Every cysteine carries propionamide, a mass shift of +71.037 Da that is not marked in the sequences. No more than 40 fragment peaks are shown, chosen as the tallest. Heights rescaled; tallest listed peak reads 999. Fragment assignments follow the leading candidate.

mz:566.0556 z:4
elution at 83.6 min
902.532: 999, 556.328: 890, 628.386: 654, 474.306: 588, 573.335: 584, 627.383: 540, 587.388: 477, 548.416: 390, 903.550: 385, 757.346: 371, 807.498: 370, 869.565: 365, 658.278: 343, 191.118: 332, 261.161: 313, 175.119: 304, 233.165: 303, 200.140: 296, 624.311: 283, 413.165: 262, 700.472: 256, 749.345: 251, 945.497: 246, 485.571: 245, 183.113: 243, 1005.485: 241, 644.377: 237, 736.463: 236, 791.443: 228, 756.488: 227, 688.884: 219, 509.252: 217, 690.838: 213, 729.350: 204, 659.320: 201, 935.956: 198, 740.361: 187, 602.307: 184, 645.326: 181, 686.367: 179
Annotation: b12+++ 485.57, b13+++ 509.25, y15+++ 573.34, b5 658.28, b11++ 659.32, y12++ 688.88, a6 729.35, y6 736.46, b6 757.35, y7 807.50, b16-H2O++ 935.96
Call: EREENVKADVFHAYLSLLK
Reliability: probable, 90%
PTMs: none | Molecular formula: C102H161N27O31 | Calculated mass: 2260.1852 Da | Precursor mass error: +3.6 ppm | Share of listed intensity explained: 24% | Bond coverage: 7 of 18 | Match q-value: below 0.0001 | Taxon: Homo sapiens

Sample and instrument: Source species: Homo sapiens. Peptides were produced with trypsin as the protease. The peptide ions were fragmented by HCD; the mass spectrometer was Q Exactive HF.